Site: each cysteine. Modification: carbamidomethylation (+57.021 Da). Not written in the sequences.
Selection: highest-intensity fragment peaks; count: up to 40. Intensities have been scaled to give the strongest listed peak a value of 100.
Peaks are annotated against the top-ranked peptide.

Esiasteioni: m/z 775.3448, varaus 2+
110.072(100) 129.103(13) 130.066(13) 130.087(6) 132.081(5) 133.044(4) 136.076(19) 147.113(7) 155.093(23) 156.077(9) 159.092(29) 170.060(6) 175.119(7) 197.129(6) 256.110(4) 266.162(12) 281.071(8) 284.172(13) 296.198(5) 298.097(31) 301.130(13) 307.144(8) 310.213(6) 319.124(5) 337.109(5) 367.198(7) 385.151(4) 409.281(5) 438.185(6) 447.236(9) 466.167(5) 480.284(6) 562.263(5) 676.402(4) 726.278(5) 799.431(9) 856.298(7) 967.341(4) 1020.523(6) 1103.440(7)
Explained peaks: {"147.113": "y1", "284.172": "y2", "447.236": "y3", "562.263": "y4", "298.097": "b2", "726.278": "b5", "1103.440": "b8", "129.103": "y1-H2O", "130.087": "y1-NH3", "266.162": "y2-H2O", "466.167": "b3-H2O", "301.130": "internal YH", "110.072": "imm. H", "133.044": "imm. C(cam)", "136.076": "imm. Y", "159.092": "imm. W"}
Candidate peptides:
- HCWQNYVDYHK | 90%
Modifications: only the fixed ones
Calculated mass: 1548.6568 Da
Intensity explained: 62%
Bond coverage: 6 of 10
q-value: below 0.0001
Protein match: Cytochrome c oxidase subunit 12, mitochondrial (cox-13, Q1K8U2)
Measured neutral mass: 1548.675 Da
Order not fixed by the main ion series: H1-C2, W3-N5, Y6-V7

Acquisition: Species: Neurospora crassa. Experimental condition: strain: FGSC 2489; genotype: wild type; medium: Vogel's salts, pre-grown on 2% sucrose; treatment: cellobiose; dose: 0.5%; time: 2 minute. Proteins were digested with trypsin. Spectrometer: Q Exactive.